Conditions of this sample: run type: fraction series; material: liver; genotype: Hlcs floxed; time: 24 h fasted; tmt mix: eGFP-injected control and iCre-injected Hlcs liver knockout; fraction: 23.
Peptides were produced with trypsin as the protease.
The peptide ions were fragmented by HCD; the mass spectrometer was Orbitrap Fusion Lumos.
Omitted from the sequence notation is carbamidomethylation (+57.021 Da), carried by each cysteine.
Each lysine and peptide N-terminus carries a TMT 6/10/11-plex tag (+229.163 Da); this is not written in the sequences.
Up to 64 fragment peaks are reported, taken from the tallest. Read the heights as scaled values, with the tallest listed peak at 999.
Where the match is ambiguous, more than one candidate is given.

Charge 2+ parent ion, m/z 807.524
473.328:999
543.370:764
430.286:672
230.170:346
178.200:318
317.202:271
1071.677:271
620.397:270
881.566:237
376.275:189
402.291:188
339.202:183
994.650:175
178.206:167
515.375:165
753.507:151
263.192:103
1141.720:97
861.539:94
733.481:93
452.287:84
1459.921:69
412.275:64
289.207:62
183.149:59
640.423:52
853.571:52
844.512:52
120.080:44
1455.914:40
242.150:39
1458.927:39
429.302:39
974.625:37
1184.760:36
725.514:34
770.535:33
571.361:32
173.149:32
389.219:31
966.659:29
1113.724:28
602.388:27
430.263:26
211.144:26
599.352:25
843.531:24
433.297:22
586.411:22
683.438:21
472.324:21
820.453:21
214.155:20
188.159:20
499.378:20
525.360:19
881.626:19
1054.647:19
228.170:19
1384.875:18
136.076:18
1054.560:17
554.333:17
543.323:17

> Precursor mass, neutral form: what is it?
The neutral mass is 1613.033 Da, from (m/z − 1.00728) × 2.

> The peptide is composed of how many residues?
It has 10 residues.

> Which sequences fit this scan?
1. SLLPIQLFPK, probability 0.99

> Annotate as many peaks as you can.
{"120.08": "immonium F", "183.15": "int LP-CO", "211.14": "int LP", "214.16": "int IQ-CO", "230.17": "tag ion", "242.15": "int IQ", "289.21": "a1", "317.20": "b1", "339.20": "int PIQ", "376.28": "y1", "389.22": "int QLF", "402.29": "a2", "412.28": "b2-H2O", "430.29": "b2", "452.29": "int LPIQ", "473.33": "y2", "515.38": "a3", "525.36": "b3-H2O", "543.37": "b3", "599.35": "int PIQLF", "602.39": "y3-H2O", "620.40": "y3", "640.42": "b4", "725.51": "a5", "733.48": "y4", "753.51": "b5", "844.51": "y5-NH3", "853.57": "a6", "861.54": "y5", "881.57": "b6", "966.66": "a7", "974.63": "y6", "994.65": "b7", "1054.65": "y7-NH3", "1071.68": "y7", "1113.72": "a8", "1141.72": "b8", "1184.76": "y8"}

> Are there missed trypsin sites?
Missed sites: 0.

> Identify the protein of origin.
Sulfotransferase 2A8 (Sult2a8, Q8BGL3), residues 98 to 107.

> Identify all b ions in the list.
b1, b2, b3, b4, b5, b6, b7 and b8.